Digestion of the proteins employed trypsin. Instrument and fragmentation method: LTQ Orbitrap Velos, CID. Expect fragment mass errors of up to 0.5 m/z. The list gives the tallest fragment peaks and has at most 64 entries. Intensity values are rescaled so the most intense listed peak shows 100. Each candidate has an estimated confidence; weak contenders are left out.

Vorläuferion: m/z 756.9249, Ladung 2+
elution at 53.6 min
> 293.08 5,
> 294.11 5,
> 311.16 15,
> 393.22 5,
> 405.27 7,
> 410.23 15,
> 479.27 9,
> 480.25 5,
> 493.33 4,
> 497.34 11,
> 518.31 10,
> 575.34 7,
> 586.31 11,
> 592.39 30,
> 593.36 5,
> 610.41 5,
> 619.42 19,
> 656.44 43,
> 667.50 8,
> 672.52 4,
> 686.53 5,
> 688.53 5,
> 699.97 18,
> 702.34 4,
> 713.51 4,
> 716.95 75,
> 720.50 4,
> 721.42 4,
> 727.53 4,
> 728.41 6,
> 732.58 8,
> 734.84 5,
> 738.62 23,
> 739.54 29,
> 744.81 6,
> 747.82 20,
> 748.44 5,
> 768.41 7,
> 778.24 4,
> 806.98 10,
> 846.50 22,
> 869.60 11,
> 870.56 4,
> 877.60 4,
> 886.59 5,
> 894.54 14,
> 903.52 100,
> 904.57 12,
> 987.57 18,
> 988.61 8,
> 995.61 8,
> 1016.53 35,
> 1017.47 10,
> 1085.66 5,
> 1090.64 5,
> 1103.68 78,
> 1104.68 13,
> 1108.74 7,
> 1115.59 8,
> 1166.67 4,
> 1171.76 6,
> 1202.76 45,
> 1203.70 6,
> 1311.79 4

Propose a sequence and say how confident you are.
{"NPVVSIGNITLGGSGK": "99%"}

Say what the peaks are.
b3 at 311.16, b4-NH3 at 393.22, y5 at 405.27, b4 at 410.23, b5-H2O at 479.27, b5 at 497.34, y6 at 518.31, b6-H2O at 592.39, b6 at 610.41, y7 at 619.42, b7 at 667.50, y15^2 at 699.97, y8 at 732.58, p-H2O^2 at 747.82, y9 at 846.50, b9-NH3 at 877.60, b9 at 894.54, y10 at 903.52, y10 M+1 at 904.57, b10 at 995.61, y11 at 1016.53, y11 M+1 at 1017.47, y12-H2O at 1085.66, b11-H2O at 1090.64, y12 at 1103.68, y12 M+1 at 1104.68, b11 at 1108.74, y13 at 1202.76, y13 M+1 at 1203.70

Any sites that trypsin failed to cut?
Count: 0.

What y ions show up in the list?
y5, y6, y7, y8, y9, y10, y11, y12, y13 and y15.

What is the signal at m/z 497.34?
mz=497.34; ion=b5; description=the first 5 residues (NPVVS), charge 1+